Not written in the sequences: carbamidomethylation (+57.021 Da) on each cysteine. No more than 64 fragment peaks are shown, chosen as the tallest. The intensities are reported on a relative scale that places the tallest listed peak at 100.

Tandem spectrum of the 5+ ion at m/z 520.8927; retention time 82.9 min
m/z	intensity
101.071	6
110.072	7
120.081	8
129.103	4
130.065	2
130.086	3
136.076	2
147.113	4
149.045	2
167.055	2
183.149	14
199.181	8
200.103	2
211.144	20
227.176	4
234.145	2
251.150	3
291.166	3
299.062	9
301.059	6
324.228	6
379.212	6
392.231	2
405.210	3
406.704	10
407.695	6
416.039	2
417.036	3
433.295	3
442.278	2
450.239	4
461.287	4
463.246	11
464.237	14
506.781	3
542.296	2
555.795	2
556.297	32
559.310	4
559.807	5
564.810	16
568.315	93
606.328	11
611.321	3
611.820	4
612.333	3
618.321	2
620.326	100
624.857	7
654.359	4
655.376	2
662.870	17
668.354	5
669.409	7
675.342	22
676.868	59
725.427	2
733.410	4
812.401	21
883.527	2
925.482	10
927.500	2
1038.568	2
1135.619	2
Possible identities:
1. ERRDEQILAQLLPLLHGNVNGSK 0.99
Modified residues: none | Calculated mass: 2599.4194 Da | Error: +3.0 ppm | Share of listed intensity explained: 81% | Bonds covered: 15 of 22 | Source protein: Chromatin assembly factor 1 subunit A (CHAF1A, Q13111) | Residues: 729-751 | Residues whose order the peaks leave open: E1-Q6, L8-A9, N18-V19
Fragment assignments:
101.071: imm. Q
110.072: imm. H
129.103: y1-H2O+
130.086: y1-NH3+
147.113: y1+
183.149: internal LP-CO
199.181: internal IL-CO
200.103: internal AQ
211.144: internal LP
227.176: internal IL
234.145: y2+
251.150: internal LH
291.166: y3+
324.228: internal LLP
379.212: y11+++
405.210: y4+
406.704: y8++
407.695: b6++
461.287: internal PLLH
463.246: y9++
464.237: b7++
556.297: b9++
559.310: y11-H2O++
559.807: y11-NH3++
568.315: y11++
611.321: b10-H2O++
611.820: b10-H2O++ M+1
618.321: y6+
620.326: b10++
624.857: y12++
668.354: b11-NH3++
675.342: y7+
676.868: b11++
733.410: b12++
812.401: y8+
925.482: y9+
1038.568: y10+
1135.619: y11+

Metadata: The origin of the sample is Homo sapiens. Experimental condition: extract: whole proteome; method: triplex SILAC (light/medium/heavy), basic reversed-phase fractionation, Q Exactive; silac mix: light DMSO, medium lenalidomide 1 uM, heavy lenalidomide 10 uM; fraction: 08. Proteolysis was carried out with trypsin. Peptides were fragmented with HCD.